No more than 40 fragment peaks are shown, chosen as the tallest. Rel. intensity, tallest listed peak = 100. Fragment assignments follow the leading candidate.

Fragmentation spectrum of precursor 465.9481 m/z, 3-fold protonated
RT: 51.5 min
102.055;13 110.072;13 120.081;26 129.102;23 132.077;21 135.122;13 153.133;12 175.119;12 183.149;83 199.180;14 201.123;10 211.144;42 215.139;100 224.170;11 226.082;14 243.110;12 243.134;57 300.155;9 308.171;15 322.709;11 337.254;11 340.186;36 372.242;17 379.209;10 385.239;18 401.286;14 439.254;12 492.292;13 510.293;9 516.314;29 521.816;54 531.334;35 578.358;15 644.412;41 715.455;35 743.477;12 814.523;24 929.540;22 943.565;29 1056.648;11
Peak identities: y1 (153.133), y2 (224.170), y3 (337.254), y5 (531.334), y6 (644.412), y6²⁺ (322.709), y7 (715.455), y8 (814.523), y9 (943.565), y10 (1056.648), y11³⁺ (385.239), b2 (243.134), b3 (340.186), y1-H2O (135.122), a2 (215.139), internal PL-CO (183.149), internal PL (211.144), internal EVA (300.155), internal LGH (308.171), internal ALGH (379.209), internal PLEV (439.254), internal PLEVA (510.293), imm(E) (102.055), imm(H) (110.072)
Call: IEPLEVALGHLAK[Label:13C(6)]
Estimated probability: 0.99
Chemical formula: C58[13C]6H108N16O18
Error: -0.3 ppm
Matched intensity: 68%
Organism: Mus musculus

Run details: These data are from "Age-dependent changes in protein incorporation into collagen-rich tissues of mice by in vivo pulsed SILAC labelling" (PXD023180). Species sampled: Mus musculus. Experimental condition: treatment: pulsed SILAC heavy lysine diet. The digest was prepared with trypsin. The peptide ions were fragmented by HCD.